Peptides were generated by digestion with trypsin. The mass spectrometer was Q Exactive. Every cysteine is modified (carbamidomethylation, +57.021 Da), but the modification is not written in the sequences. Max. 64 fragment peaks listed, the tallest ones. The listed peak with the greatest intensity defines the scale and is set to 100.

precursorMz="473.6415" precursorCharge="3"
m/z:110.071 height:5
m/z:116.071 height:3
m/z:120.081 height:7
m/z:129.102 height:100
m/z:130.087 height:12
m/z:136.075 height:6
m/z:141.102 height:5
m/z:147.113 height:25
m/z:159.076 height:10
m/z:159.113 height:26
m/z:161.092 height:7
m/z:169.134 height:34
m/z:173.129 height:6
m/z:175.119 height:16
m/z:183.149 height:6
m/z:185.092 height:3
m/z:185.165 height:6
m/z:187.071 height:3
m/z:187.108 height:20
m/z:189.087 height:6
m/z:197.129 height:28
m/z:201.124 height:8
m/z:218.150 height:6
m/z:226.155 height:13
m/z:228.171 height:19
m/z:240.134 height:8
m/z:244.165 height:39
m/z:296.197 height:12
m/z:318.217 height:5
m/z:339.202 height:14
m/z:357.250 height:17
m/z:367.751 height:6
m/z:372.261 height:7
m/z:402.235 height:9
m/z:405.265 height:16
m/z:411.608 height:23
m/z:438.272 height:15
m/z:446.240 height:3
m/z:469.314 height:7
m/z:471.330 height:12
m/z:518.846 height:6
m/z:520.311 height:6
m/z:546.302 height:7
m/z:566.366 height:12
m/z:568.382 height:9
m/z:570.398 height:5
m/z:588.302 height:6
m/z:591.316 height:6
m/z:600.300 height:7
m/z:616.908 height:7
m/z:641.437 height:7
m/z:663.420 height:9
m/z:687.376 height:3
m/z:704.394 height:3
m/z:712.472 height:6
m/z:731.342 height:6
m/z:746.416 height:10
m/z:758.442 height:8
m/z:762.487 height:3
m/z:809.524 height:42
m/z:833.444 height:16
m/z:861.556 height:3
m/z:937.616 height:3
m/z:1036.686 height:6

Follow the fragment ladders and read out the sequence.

Taking the precursor at m/z 473.6415 with its charge of 3+, we get a neutral mass of 1417.903 Da.

y series, reading in from the C-terminus, initial value water plus a proton (19.018):
y1 147.113: +128.095 = K
y2 244.165: +97.052 = P
y3 372.261: +128.096 = K
y4 471.330: +99.069 = V
y5 570.398: +99.068 = V
y6 641.437: +71.039 = A
y7 712.472: +71.035 = A
y8 809.524: +97.052 = P
y9 937.616: +128.092 = K
y10 1036.686: +99.070 = V
Final y -> MH+: 382.22 = a gap, not read here

Combined: {382.22}VKPAAVVKPK. These steps give only the mass of each gap.

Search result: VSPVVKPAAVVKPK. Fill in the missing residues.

- VSPV: calculated 382.222, observed 382.22
Whole peptide: calculated 1417.902 Da, measured 1417.903.

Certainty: near certain
Fragment assignments:
y1: 147.113
y2: 244.165
y3: 372.261
y4: 471.330
y5: 570.398
y6: 641.437
y7: 712.472
y8: 809.524
y8²⁺: 405.265
y9: 937.616
y9²⁺: 469.314
y10: 1036.686
y10²⁺: 518.846
y11²⁺: 568.382
y12²⁺: 616.908
y12³⁺: 411.608
b2: 187.108
y1-H2O: 129.102
y1-NH3: 130.087
y2-H2O: 226.155
a2: 159.113
internal PAA: 240.134
internal PVV: 296.197
internal PAAV: 339.202
internal PAAVV: 438.272
internal PAAVVK: 566.366